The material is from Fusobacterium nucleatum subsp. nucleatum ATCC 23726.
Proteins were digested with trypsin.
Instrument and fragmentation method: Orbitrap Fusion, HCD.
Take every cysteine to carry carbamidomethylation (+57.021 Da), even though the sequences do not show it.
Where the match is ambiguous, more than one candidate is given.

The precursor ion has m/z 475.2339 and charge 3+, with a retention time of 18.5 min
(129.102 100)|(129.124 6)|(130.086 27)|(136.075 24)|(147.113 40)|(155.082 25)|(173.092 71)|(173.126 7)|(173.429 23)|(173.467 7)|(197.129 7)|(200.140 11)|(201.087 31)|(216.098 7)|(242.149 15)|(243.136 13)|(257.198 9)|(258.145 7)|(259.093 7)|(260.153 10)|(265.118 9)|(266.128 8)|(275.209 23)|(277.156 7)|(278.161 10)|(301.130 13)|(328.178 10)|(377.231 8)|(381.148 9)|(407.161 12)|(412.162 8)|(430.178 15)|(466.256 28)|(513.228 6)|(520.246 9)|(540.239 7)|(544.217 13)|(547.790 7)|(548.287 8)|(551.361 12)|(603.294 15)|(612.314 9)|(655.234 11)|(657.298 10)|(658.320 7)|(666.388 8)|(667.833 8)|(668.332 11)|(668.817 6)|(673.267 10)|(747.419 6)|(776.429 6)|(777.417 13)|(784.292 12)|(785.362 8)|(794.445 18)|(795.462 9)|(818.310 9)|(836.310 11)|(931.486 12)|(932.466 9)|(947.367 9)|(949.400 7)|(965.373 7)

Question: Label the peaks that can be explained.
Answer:
y1 +K: 147.113
y2 +K: 275.209
y4 +YL: 551.361
y5 +D: 666.388
y6 +Q: 794.445
y7 +H: 931.486
y7^2: 466.256
y8^2 +Y: 547.790
y9^2 +E: 612.314
b2 +AE: 201.087
y1-18: 129.102
y1-17: 130.086
y2-18: 257.198
y6-18: 776.429
y6-17: 777.417
y9-18^2: 603.294
y10-18^2: 667.833
a2: 173.092
int QDY: 407.161
int QDYL: 520.246
int YHQD: 544.217
imm(Y): 136.075
y8^2+i: 548.287
y10-18^2+i: 668.332

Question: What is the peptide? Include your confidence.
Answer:
1. AEEYHQDYLKK (prob. 99%)

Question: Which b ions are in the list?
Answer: b2.

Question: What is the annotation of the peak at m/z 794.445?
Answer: The m/z 794.445 peak is y6, meaning the last 6 residues (QDYLKK), charge 1+.

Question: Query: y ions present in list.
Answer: y1, y2, y4, y5, y6, y7, y8 and y9.

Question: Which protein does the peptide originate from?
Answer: Multifunctional fusion protein (msrB, D5RDT2), residues 317 to 327.